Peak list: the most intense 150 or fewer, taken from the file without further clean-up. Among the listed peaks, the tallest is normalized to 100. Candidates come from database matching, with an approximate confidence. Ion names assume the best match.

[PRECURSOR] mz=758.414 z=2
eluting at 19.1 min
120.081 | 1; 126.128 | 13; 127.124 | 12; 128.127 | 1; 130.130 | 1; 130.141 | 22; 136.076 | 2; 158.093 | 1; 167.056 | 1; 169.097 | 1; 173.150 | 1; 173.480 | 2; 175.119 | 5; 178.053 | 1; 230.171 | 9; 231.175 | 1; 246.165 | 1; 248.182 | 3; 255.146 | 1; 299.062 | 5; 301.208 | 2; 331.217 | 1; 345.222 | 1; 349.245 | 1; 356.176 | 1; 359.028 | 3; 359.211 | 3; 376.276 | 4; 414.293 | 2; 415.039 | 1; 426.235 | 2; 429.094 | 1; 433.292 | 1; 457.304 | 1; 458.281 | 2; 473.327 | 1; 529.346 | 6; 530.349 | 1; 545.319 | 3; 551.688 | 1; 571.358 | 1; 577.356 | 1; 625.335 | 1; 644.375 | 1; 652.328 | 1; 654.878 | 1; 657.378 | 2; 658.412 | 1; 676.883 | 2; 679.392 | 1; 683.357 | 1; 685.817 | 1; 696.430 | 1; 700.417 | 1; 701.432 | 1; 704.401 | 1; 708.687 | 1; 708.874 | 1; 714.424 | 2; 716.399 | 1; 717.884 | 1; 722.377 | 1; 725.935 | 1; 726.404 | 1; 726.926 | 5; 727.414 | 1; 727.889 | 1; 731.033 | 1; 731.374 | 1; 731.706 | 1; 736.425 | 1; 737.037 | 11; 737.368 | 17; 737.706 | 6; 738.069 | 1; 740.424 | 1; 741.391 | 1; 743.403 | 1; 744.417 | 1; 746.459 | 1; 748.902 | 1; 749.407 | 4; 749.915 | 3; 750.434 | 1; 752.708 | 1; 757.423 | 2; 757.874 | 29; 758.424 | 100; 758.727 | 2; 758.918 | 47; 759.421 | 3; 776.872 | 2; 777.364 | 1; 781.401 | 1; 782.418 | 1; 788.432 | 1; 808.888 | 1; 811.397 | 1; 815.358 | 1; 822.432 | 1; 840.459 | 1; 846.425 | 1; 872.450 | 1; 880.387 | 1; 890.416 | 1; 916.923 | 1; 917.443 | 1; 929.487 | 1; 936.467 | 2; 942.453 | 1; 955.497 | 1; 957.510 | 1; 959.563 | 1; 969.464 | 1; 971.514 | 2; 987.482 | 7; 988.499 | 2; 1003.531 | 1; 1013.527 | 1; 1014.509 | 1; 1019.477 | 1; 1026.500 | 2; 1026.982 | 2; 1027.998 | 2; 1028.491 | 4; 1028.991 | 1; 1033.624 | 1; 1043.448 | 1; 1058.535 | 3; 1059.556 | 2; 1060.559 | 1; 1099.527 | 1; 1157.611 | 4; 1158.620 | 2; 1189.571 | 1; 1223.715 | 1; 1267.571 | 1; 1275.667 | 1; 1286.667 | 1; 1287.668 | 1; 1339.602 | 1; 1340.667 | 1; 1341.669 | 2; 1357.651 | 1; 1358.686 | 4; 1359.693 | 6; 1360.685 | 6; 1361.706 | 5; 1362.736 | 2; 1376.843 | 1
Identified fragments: y1 +R 175.119; y5 529.346; y6 +D 644.375; y9 +PTE 971.514; y10 +S 1058.535; b1 +(tmt)-E 359.211; b2 +V 458.281; b3 +S 545.319; b5 +PT 743.403; b6 +E 872.450; b7 +D 987.482; b9 +IG 1157.611; y1-NH3 158.093; b7-H2O 969.464; a1 331.217; precursor-H2O(2+) 749.407; whole tag 230.171; reporter 126.128; reporter 127.124; reporter 128.127; reporter 130.130; reporter 130.141; whole tag isotope 231.175; y5 isotope 530.349; precursor-H2O(2+) isotope 749.915; b9 isotope 1158.620
Possible peptides:
1) (tmt)-EVSPTEDIGLAR (prob. 99%)
Theoretical neutral mass: 1514.8143 Da; Matched intensity: 22%; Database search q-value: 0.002; Species: Chlamydomonas reinhardtii; Order not fixed by the main ion series: P4-T5, I8-G9, L10-A11

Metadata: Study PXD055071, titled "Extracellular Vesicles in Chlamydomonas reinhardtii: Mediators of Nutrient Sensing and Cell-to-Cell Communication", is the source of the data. The sample was obtained from Chlamydomonas reinhardtii. Experimental condition: material: extracellular vesicles from culture medium. Digestion enzyme: trypsin. Instrument = Orbitrap Fusion; fragmentation = HCD.